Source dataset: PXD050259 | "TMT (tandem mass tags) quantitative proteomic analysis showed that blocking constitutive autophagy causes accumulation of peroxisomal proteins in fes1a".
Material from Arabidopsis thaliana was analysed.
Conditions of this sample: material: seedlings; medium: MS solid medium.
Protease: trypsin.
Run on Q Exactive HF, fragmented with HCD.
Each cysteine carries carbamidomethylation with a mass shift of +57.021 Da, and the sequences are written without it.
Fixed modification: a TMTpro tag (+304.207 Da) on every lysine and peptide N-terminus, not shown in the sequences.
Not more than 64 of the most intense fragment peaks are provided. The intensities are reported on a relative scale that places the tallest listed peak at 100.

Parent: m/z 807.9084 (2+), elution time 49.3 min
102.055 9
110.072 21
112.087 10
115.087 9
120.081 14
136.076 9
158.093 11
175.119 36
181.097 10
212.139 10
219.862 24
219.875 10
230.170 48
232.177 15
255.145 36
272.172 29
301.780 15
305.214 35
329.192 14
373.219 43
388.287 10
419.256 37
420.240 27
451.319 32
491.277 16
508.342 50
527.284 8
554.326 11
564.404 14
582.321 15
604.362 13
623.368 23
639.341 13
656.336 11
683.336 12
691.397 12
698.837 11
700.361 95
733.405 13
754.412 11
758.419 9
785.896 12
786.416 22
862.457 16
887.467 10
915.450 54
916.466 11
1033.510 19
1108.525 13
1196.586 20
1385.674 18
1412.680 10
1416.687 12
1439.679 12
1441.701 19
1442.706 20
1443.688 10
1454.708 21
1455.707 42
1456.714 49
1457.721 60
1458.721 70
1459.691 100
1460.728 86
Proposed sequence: NYGFEPTETPR (0.99)
Modified residues: only the fixed ones
Chemical formula: C66[13C]7H108N16[15N]2O23
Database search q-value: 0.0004
Neutral mass: 1613.802 Da
Fragment annotation: 700.361 -> y6 | 915.450 -> b5 | 373.219 -> y3 | 419.256 -> b1 | 175.119 -> y1 | 255.145 -> y2-NH3 | 305.214 -> tag ion | 272.172 -> y2 | 786.416 -> b4 | 582.321 -> b2 | 120.081 -> immonium F | 639.341 -> b3 | 683.336 -> y6-NH3 | 158.093 -> y1-NH3 | 554.326 -> a2 | 112.087 -> immonium R-NH3 | 136.076 -> immonium Y | 102.055 -> immonium E | 758.419 -> a4